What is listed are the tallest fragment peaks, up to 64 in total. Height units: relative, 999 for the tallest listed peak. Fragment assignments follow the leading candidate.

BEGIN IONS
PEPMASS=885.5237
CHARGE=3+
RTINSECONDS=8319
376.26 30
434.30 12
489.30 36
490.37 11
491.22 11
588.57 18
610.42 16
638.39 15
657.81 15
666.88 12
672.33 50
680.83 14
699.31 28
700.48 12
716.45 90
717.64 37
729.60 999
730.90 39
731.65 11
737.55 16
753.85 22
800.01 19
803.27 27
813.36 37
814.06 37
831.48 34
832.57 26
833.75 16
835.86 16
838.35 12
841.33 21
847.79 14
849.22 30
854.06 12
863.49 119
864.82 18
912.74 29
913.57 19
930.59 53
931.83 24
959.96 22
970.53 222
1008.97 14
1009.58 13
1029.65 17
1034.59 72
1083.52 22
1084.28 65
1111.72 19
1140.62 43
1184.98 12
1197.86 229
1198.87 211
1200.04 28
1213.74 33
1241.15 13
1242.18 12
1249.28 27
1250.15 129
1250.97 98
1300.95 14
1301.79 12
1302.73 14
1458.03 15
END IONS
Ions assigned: {"376.26": "y1+", "489.30": "y2+", "716.45": "y4+", "831.48": "y5+", "930.59": "y6+", "1197.86": "y9+", "729.60": "b9++", "863.49": "b12++", "970.53": "b14++", "1140.62": "b17++", "490.37": "y2+ M+1", "717.64": "y4+ M+1", "1198.87": "y9+ M+1"}
Shortlist: {"[TMT6plex]-GFGFVTFK[TMT6plex]DPAVVDQVIK[TMT6plex]": 0.99}
PTMs: a TMT 6/10/11-plex tag on the N-terminus, a TMT 6/10/11-plex tag on K8 and a TMT 6/10/11-plex tag on K18; Elemental formula: C118[13C]12H203N24[15N]3O31; Monoisotopic mass: 2653.5452 Da; Precursor mass error: +1.5 ppm; Matched intensity: 62%; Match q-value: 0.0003; Observed mass: 2653.549 Da; Stretches of unproven order: G1-D9, P10-V12, Q15-V16

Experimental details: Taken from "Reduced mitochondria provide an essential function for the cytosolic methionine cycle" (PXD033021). The specimen is from Paratrimastix pyriformis. Conditions of this sample: material: cells; tmt channels: differential centrifugation subcellular fractions (LOPIT). The proteins were cleaved with trypsin. Peptides were fragmented with CID and the spectra were recorded on Orbitrap Fusion. Fragments were measured at unit resolution, so match them within 0.5 m/z.